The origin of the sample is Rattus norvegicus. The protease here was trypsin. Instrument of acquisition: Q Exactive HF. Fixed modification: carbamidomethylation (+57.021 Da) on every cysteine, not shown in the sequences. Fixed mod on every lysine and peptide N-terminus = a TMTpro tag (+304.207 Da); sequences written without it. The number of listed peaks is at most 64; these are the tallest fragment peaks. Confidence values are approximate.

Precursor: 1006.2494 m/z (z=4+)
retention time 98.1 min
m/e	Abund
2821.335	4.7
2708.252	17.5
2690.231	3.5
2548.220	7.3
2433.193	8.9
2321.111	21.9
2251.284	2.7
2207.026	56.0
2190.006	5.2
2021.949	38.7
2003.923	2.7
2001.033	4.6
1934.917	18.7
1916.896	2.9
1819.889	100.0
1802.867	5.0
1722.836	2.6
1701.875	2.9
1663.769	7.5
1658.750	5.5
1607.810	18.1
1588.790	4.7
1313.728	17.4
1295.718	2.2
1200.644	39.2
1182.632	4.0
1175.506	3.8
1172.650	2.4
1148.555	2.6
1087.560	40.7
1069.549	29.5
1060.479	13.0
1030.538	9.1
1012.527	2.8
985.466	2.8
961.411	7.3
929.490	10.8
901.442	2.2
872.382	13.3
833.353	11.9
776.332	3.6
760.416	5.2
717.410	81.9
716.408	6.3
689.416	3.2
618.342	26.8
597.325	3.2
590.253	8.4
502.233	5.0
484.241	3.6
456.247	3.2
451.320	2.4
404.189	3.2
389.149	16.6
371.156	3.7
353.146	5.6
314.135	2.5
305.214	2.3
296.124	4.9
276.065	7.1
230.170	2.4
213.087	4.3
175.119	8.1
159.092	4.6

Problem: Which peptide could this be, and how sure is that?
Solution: PTDVPDTGLLCDLLWSDPDKDVQGWGENDR
Chance of being right: 99%
Could also be: -

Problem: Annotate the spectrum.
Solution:
m/z 175.119: y1
m/z 404.189: y3
m/z 590.253: y5
m/z 776.332: y6
m/z 833.353: y7
m/z 961.411: y8
m/z 1060.479: y9
m/z 1175.506: y10
m/z 1607.810: y11
m/z 1722.836: y12
m/z 1819.889: y13
m/z 1934.917: y14
m/z 2021.949: y15
m/z 2321.111: y17
m/z 618.342: b3
m/z 717.410: b4
m/z 929.490: b6
m/z 1030.538: b7
m/z 1087.560: b8
m/z 1200.644: b9
m/z 1313.728: b10
m/z 1588.790: b12
m/z 1701.875: b13
m/z 2001.033: b15
m/z 1802.867: y13-17
m/z 901.442: y13-18^2
m/z 1916.896: y14-18
m/z 2003.923: y15-18
m/z 2190.006: y16-18
m/z 1012.527: b7-18
m/z 1069.549: b8-18
m/z 1182.632: b9-18
m/z 1295.718: b10-18
m/z 689.416: a4
m/z 1172.650: a9
m/z 213.087: internal PD
m/z 276.065: internal CD
m/z 296.124: internal PDT-18
m/z 314.135: internal PDT
m/z 371.156: internal PDTG
m/z 389.149: internal LCD
m/z 484.241: internal PDTGL
m/z 502.233: internal LLCD
m/z 597.325: internal PDTGLL
m/z 760.416: internal DPDK
m/z 159.092: immonium W
m/z 305.214: tag ion

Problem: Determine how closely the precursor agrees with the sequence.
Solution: Using the theoretical m/z of 1006.2488, one obtains an error of +0.6 ppm.

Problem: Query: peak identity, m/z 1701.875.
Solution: Identity of m/z 1701.875: b13 - the first 13 residues (PTDVPDTGLLCDL), charge 1+.

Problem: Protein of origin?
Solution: Serine/threonine-protein phosphatase PP1-beta catalytic subunit (Ppp1cb, P62142), residues 191 to 220; the same sequence is also encoded elsewhere (other genes: 1).